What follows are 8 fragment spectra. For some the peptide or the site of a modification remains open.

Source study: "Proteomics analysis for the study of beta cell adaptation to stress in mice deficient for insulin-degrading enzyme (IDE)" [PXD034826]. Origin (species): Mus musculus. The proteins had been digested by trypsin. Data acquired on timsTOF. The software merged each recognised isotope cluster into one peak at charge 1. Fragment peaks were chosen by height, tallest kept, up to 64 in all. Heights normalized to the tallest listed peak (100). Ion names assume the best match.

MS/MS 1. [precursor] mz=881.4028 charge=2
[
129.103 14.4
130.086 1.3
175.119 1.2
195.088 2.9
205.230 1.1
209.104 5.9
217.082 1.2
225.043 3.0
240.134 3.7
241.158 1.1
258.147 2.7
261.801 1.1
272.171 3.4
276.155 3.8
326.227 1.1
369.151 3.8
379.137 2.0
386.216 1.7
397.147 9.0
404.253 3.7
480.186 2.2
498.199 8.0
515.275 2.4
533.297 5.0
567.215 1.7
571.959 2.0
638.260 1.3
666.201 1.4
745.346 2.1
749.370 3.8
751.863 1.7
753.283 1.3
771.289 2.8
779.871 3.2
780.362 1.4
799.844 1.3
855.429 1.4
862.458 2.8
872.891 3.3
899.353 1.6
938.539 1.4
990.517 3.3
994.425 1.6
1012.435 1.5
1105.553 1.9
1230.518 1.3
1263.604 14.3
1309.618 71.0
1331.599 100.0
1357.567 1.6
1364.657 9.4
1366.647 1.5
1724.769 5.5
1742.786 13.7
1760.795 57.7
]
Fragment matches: 276.155 [y2], 404.253 [y3], 533.297 [y4], 749.370 [y6], 862.458 [y7], 990.517 [y8], 1105.553 [y9], 1263.604 [y11], 1364.657 [y12], 779.871 [y14++], 397.147 [b4], 498.199 [b5], 771.289 [b8], 899.353 [b9], 1012.435 [b10], 1357.567 [b13], 129.103 [y1-H2O], 130.086 [y1-NH3], 258.147 [y2-H2O], 515.275 [y4-H2O], 379.137 [b4-H2O], 480.186 [b5-H2O], 567.215 [b6-H2O], 638.260 [b7-H2O], 753.283 [b8-H2O], 994.425 [b10-H2O], 369.151 [a4], 1760.795 [p]
Leading candidate: SN(+0.98)GHTSADQLSEEKEK via the M+1 peak
Confidence: highly likely, 90%
Other possibilities: nothing close
Calculated mass: 1759.7861 Da; Taxon: Mus musculus; Neutral mass: 1760.791 Da (M+1 peak)

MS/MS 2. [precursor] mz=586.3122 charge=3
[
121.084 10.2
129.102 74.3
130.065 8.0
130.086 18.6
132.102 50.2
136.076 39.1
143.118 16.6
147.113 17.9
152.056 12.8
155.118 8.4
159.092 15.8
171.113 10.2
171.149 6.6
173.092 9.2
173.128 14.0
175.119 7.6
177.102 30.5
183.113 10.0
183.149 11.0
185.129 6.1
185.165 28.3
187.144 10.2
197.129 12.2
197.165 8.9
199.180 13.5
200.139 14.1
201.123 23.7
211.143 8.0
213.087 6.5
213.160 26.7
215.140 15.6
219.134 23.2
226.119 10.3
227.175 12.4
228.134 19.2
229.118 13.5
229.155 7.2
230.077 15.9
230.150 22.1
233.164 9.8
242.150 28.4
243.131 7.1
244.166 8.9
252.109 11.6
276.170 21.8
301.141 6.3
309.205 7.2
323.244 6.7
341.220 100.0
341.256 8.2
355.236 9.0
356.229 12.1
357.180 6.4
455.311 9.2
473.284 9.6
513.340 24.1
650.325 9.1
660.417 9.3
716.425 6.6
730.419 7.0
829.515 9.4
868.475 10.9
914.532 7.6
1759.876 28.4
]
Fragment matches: 132.102 [y1], 219.134 [y2], 341.256 [b3], 513.340 [b5], 660.417 [b6], 201.123 [y2-H2O], 211.143 [b2-NH3], 323.244 [b3-H2O]
Leading candidate: KVITAFNDGLNHLDSL
Confidence: highly likely, 90%
Other possibilities: nothing close
Calculated mass: 1755.9155 Da; Neutral mass: 1755.915 Da; Peptide ends: one end was not made by the enzyme

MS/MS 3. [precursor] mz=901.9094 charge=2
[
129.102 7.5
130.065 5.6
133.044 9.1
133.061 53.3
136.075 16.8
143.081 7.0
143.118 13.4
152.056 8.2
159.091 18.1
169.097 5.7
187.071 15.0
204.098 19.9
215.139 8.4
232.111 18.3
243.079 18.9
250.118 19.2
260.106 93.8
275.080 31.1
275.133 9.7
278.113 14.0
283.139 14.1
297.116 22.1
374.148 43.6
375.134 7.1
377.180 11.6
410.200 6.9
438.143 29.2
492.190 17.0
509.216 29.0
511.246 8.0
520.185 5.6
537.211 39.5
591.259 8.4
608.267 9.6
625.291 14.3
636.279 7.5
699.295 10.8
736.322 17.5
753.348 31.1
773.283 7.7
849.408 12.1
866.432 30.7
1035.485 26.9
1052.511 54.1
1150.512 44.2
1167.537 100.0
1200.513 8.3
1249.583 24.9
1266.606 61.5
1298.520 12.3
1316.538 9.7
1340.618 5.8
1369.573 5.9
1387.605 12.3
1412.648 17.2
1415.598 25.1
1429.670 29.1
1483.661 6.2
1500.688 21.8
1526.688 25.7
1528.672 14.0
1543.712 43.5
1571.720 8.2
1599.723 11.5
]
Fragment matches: -
Leading candidate: unknown
Neutral mass: 1801.804 Da

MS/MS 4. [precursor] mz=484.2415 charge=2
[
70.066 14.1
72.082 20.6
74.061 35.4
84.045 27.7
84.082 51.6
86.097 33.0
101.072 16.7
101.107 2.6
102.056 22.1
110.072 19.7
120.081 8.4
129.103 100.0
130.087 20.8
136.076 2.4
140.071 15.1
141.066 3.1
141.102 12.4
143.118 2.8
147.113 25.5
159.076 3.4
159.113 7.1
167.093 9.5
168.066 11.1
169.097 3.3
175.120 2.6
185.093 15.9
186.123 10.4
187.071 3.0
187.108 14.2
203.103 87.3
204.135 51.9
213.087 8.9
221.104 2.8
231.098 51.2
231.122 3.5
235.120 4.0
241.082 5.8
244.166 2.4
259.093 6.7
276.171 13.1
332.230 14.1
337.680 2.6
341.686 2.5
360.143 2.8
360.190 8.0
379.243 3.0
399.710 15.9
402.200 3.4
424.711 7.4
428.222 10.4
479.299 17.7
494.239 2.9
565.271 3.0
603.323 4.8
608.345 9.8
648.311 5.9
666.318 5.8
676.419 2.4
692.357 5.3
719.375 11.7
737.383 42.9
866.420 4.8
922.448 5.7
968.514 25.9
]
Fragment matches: 147.113 [y1], 332.230 [y2], 479.299 [y3], 608.345 [y4], 737.383 [y5], 866.420 [y6], 231.098 [b2], 360.143 [b3], 129.103 [y1-H2O], 130.087 [y1-NH3], 719.375 [y5-H2O], 360.190 [y5-H2O++], 424.711 [y6-H2O++], 213.087 [b2-H2O], 74.061 [a1], 203.103 [a2], 84.045 [imm E-H2O], 84.082 [imm K-NH3], 101.107 [imm K], 102.056 [imm E], 120.081 [imm F]
Leading candidate: TEEEFK(+57.02)K
Confidence: more likely than not, 65%
Other possibilities: TEEEFKK(+57.02) (less likely, 10%)
The site of the modification is ambiguous.
Neutral mass: 966.468 Da

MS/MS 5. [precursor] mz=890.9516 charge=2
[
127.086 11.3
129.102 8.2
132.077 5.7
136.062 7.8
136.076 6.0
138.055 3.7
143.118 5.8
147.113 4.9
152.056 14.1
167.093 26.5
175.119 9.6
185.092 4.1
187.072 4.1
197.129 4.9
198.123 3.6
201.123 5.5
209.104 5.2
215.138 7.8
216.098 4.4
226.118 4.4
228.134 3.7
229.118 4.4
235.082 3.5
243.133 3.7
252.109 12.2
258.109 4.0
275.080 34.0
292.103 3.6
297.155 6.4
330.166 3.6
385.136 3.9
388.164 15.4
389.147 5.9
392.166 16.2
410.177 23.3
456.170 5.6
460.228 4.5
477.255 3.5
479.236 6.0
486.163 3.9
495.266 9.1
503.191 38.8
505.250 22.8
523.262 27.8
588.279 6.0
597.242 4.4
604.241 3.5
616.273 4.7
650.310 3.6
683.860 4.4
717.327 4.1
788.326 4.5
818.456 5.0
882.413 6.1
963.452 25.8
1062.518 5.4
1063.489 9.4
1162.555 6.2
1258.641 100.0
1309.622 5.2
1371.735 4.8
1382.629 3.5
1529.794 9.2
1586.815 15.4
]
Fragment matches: 175.119 [y1], 963.452 [y8], 1062.518 [y9], 1258.641 [y11], 1371.735 [y12], 1529.794 [y14], 1586.815 [y15], 252.109 [b2], 410.177 [b4], 523.262 [b5], 818.456 [b8], 392.166 [b4-H2O], 505.250 [b5-H2O], 167.093 [a1], 495.266 [a5], 197.129 [internal-PV], 215.138 [internal-TI], 216.098 [internal-GGT]
Leading candidate: H(+57.02)GGTIPVVPTAEFQDR
Confidence: less likely, 25%
Other possibilities: (+57.02)-HGGTIPVVPTAEFQDR (less likely, 15%)
The site of the modification is ambiguous.
Neutral mass: 1779.889 Da

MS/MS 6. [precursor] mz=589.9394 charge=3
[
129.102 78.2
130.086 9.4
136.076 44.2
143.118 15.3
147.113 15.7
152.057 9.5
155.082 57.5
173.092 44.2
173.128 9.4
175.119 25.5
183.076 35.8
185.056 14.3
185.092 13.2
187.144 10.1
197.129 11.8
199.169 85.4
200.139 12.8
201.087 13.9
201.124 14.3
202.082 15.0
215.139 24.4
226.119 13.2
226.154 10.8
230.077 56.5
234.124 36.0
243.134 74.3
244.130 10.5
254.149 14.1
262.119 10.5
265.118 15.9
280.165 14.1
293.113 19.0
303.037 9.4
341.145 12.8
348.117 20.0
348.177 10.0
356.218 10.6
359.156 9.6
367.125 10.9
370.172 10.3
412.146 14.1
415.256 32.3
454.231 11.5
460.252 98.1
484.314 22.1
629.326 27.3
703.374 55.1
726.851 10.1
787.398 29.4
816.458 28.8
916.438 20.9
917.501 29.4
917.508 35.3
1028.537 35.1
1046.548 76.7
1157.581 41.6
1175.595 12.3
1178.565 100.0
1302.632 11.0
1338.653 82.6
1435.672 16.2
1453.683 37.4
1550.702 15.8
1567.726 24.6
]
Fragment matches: 175.119 [y1], 460.252 [y4], 703.374 [y6], 816.458 [y7], 917.508 [y8], 1046.548 [y9], 1175.595 [y10], 1338.653 [y11], 726.851 [y12++], 1567.726 [y13], 201.087 [b2], 1028.537 [y9-H2O], 1157.581 [y10-H2O], 1435.672 [y12-NH3], 1550.702 [y13-NH3], 183.076 [b2-H2O], 412.146 [b4-H2O], 173.092 [a2], 136.076 [imm Y]
Leading candidate: EAN(+0.98)NYEETLDKPTSR
Confidence: highly likely, 85%
Other possibilities: EANN(+0.98)YEETLDKPTSR (less likely, 10%)
The site of the modification is ambiguous.
Calculated mass: 1766.7959 Da; Taxon: Mus musculus; Neutral mass: 1766.796 Da

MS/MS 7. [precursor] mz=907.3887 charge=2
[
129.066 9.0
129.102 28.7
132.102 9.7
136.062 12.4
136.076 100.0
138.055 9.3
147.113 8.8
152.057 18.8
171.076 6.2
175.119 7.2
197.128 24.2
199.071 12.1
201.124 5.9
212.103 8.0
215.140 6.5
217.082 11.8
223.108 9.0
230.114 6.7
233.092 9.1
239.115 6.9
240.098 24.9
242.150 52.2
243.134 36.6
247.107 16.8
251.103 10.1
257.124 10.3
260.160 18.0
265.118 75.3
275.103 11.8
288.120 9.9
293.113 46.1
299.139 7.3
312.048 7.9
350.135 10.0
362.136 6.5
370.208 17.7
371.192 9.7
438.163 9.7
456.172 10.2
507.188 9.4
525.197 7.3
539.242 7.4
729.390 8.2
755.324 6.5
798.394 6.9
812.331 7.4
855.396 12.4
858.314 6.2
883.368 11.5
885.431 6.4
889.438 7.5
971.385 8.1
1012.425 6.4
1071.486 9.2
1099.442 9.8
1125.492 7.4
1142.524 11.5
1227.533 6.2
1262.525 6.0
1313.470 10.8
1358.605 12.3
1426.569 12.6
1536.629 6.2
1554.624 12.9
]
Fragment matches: 132.102 [y1], 260.160 [y2], 798.394 [y6], 885.431 [y7], 1071.486 [y9], 1142.524 [y10], 1358.605 [y12], 293.113 [b2], 456.172 [b3], 858.314 [b7], 1313.470 [b11], 1426.569 [b12], 1554.624 [b13], 242.150 [y2-H2O], 243.134 [y2-NH3], 370.208 [y3-H2O], 371.192 [y3-NH3], 1125.492 [y10-NH3], 275.103 [b2-H2O], 438.163 [b3-H2O], 525.197 [b4-H2O], 1536.629 [b13-H2O], 265.118 [a2], 199.071 [internal-SE-H2O], 217.082 [internal-SE], 223.108 [internal-YS-CO], 233.092 [internal-YS-H2O], 251.103 [internal-YS], 257.124 [internal-QQ], 288.120 [internal-SEA], 539.242 [internal-HC(+57.02)IQ], 136.076 [imm Y]
Leading candidate: EYYSEADASHC(+57.02)IQQI
Confidence: almost certain, 99%
Other possibilities: nothing close
Calculated mass: 1812.7625 Da; Neutral mass: 1812.763 Da; Peptide ends: one end was not made by the enzyme

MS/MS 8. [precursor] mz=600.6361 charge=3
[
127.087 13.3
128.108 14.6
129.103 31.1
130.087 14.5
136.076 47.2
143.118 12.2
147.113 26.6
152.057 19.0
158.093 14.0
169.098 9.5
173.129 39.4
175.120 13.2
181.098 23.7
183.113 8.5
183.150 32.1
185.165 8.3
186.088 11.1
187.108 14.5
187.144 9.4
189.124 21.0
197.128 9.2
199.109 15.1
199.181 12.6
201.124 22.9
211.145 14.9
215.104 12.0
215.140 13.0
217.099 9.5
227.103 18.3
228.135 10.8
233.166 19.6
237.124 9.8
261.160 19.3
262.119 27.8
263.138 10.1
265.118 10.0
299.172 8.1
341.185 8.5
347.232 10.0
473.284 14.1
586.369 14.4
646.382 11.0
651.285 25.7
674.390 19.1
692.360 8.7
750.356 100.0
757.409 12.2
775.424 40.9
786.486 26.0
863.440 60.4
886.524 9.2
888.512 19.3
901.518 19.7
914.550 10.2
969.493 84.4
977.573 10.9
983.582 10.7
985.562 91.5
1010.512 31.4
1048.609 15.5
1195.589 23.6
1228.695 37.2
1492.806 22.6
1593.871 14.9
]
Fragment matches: 175.120 [y1], 757.409 [y6], 969.493 [y8], 1195.589 [y10], 262.119 [b2], 158.093 [y1-NH3]
Leading candidate: FNLTGAPEPDIHQGFR via the M+1 peak
Confidence: about even, 60%
Other possibilities: nothing close
Neutral mass: 1798.886 Da (M+1 peak)